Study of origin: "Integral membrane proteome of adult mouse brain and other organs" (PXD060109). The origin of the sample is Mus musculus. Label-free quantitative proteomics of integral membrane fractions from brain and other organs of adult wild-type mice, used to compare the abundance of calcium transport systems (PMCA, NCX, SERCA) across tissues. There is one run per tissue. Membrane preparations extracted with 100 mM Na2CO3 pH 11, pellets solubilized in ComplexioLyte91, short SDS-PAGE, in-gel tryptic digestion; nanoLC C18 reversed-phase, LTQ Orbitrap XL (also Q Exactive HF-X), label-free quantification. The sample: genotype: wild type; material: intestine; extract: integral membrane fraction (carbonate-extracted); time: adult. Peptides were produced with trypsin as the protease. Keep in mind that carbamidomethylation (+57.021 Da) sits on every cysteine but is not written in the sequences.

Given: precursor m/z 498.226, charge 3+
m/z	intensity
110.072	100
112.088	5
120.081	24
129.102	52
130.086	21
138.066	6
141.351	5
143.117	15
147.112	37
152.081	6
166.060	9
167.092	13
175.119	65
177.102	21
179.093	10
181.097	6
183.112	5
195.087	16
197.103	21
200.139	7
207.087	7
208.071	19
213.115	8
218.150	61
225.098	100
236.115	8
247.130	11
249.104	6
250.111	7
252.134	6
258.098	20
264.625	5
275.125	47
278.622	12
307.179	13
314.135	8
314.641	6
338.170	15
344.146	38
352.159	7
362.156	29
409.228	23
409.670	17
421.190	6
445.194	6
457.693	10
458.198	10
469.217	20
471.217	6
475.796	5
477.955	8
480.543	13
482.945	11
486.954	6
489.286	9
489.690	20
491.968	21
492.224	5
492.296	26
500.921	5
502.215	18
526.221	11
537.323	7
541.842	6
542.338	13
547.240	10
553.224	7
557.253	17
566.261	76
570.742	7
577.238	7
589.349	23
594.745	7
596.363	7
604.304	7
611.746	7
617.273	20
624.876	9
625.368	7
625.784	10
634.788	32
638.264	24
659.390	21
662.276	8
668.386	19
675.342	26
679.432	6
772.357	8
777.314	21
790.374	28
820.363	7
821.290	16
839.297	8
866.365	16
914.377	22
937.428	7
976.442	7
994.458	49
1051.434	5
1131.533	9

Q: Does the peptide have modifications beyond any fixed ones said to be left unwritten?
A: The answer is no.

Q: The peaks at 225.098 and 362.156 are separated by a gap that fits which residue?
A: Delta = 137.058; match: histidine (H) (residue mass 137.059).

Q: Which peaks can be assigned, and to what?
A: 147.112 -> y(1) +K; 218.150 -> y(2) +A; 167.092 -> y(3)++ +D; 604.304 -> y(5) +DR; 675.342 -> y(6) +A; 338.170 -> y(6)++; 790.374 -> y(7) +D; 937.428 -> y(8) +F; 469.217 -> y(8)++; 994.458 -> y(9) +G; 566.261 -> y(10)++ +H; 634.788 -> y(11)++ +H; 225.098 -> b(2) +SH; 362.156 -> b(3) +H; 250.111 -> b(4)++ +H; 278.622 -> b(5)++ +G; 352.159 -> b(6)++ +F; 409.670 -> b(7)++ +D; 638.264 -> b(11)++; 129.102 -> y(1)-H2O; 130.086 -> y(1)-NH3; 200.139 -> y(2)-H2O; 772.357 -> y(7)-H2O; 976.442 -> y(9)-H2O; 557.253 -> y(10)-H2O++; 625.784 -> y(11)-H2O++; 207.087 -> b(2)-H2O; 344.146 -> b(3)-H2O; 197.103 -> a(2); 492.224 -> parent-H2O+++; 195.087 -> internal-HG; 247.130 -> internal-HH-CO; 275.125 -> internal-HH; 458.198 -> internal-DADR; 110.072 -> Imm-H; 112.088 -> Imm-R-NH3; 120.081 -> Imm-F

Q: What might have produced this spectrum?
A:
1. SHHHGFDADRDAK (high)

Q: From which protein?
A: Annexin A13 (Anxa13, Q99JG3), residues 10 to 22.

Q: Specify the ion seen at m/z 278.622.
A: mz=278.622; ion=b(5)++; description=the first 5 residues (SHHHG), charge 2+

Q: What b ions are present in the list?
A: b2, b3, b4, b5, b6, b7 and b11.

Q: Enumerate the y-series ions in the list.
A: y1, y2, y3, y5, y6, y7, y8, y9, y10 and y11.